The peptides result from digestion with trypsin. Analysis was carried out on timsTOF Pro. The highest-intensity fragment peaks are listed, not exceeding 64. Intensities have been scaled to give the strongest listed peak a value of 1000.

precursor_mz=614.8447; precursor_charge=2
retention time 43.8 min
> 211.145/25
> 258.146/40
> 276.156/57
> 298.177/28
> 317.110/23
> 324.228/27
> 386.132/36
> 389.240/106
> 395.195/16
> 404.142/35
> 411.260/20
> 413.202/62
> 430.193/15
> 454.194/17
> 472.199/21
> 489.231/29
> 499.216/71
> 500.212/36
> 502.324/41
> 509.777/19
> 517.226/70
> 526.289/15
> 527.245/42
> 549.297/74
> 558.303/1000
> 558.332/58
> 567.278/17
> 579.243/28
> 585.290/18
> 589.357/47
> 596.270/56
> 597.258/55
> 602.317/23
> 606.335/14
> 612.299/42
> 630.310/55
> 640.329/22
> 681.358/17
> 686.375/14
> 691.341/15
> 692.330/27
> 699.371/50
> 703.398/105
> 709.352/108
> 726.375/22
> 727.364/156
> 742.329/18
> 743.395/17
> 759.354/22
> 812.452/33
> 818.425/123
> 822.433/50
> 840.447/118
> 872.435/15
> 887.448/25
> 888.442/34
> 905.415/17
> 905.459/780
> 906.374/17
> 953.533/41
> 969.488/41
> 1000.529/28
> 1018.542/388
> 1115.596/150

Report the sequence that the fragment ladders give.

The precursor appears at m/z 614.8447 with charge 2+; its neutral mass is 1227.675 Da.

y ladder from the C-terminus, baseline water + proton = 19.018:
y2 276.156: +257.138 = a gap (could be E + K, or R + T, in either order)
y3 389.240: +113.084 = L/I
y4 502.324: +113.084 = L/I
y5 589.357: +87.033 = S
y6 703.398: +114.041 = N
y7 818.425: +115.027 = D
y8 905.459: +87.034 = S
y9 1018.542: +113.083 = L/I
y10 1115.596: +97.054 = P
Last y -> MH+ (whole peptide): 113.09 = L/I

b series, read from the N-terminus, starting from a proton (1.007):
b2 211.145: +210.138 = a gap (could be L/I + P, in either order)
b3 324.228: +113.083 = L/I
b4 411.260: +87.032 = S
b5 526.289: +115.029 = D
b6 640.329: +114.040 = N
b7 727.364: +87.035 = S
b8 840.447: +113.083 = L/I
b9 953.533: +113.086 = L/I
Gap from the last b ion to MH+ - H2O: 257.14 = a gap (could be E + K, or R + T, in either order)

Putting the steps together: LPLSDNSLL[257.138]. This is not a full sequence. I and L are not distinguished.

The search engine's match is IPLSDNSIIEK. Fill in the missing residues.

EK weighs 257.138, for the gap of 257.138.
Total: 1227.671 Da calculated, 1227.675 Da from the precursor.

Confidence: 99%
Peak labels: 211.145 b2, 258.146 y2-H2O, 276.156 y2, 298.177 int PLS, 317.110 int SDN, 324.228 b3, 389.240 y3, 404.142 int SDNS, 411.260 b4, 413.202 int PLSD, 430.193 int LSDN, 502.324 y4, 509.777 y9++, 526.289 b5, 527.245 int PLSDN, 549.297 y10-H2O++, 558.303 y10++, 589.357 y5, 606.335 parent-NH3++, 640.329 b6, 686.375 y6-NH3, 699.371 a7, 703.398 y6, 709.352 b7-H2O, 727.364 b7, 812.452 a8, 818.425 y7, 822.433 b8-H2O, 840.447 b8, 887.448 y8-H2O, 905.459 y8, 953.533 b9, 1000.529 y9-H2O, 1018.542 y9, 1115.596 y10